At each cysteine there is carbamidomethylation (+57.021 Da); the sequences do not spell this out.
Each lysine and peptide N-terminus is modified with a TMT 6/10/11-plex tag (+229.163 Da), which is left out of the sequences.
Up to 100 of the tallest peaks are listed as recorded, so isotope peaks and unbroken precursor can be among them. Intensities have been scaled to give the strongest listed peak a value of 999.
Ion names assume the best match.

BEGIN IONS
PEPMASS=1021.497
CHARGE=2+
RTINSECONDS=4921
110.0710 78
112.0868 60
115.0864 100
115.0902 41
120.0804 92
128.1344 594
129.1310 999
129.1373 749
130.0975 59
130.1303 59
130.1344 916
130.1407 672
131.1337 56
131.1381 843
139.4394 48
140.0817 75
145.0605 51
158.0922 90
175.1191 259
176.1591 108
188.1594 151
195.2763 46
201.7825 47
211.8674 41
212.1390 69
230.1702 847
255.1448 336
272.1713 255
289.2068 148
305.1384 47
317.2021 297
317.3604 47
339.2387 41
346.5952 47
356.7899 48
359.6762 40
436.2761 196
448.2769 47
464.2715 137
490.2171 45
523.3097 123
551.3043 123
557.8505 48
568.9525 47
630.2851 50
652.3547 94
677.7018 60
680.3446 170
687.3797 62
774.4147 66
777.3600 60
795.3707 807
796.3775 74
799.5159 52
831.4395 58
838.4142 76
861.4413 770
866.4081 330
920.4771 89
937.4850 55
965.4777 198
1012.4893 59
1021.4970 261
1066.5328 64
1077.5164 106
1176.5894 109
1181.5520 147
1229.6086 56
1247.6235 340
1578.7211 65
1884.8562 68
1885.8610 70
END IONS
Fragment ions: 112.0868 is immonium R-NH3, 120.0804 is immonium F, 128.1344 is tag reporter, 129.1310 is tag reporter, 129.1373 is tag reporter, 130.1303 is tag reporter, 130.1344 is tag reporter, 130.1407 is tag reporter, 131.1337 is tag reporter, 131.1381 is tag reporter, 145.0605 is SG internal, 158.0922 is y1-NH3, 175.1191 is y1, 230.1702 is intact tag, 255.1448 is y2-NH3, 272.1713 is y2, 289.2068 is a1, 317.2021 is b1, 436.2761 is a2, 464.2715 is b2, 523.3097 is a3, 551.3043 is b3, 652.3547 is a4, 680.3446 is b4, 687.3797 is y7, 774.4147 is y8, 777.3600 is b5-H2O, 795.3707 is b5, 796.3775 is b5 13C, 838.4142 is a6, 861.4413 is y9, 866.4081 is b6, 937.4850 is a7, 965.4777 is b7, 1012.4893 is precursor-H2O 2+, 1021.4970 is precursor 2+, 1066.5328 is b8, 1077.5164 is y11, 1176.5894 is y12, 1181.5520 is b9, 1229.6086 is y13-H2O, 1247.6235 is y13, 1578.7211 is y16
Suggested sequence: SFSEDAVTDSSGSGTLPR, firm
Intensity explained: 87%; Backbone bonds with an ion: 13 of 17

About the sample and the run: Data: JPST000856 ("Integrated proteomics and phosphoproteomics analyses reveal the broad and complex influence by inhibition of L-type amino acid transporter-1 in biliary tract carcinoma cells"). Organism of origin: Homo sapiens. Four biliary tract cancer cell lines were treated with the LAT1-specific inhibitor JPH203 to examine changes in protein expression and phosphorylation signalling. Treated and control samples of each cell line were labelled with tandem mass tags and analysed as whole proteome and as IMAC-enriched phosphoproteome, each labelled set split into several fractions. Experimental condition: strain: KKU-100; material: biliary tract cancer cells; extract: whole proteome. Digestion enzyme: trypsin. The instrument used was Q Exactive.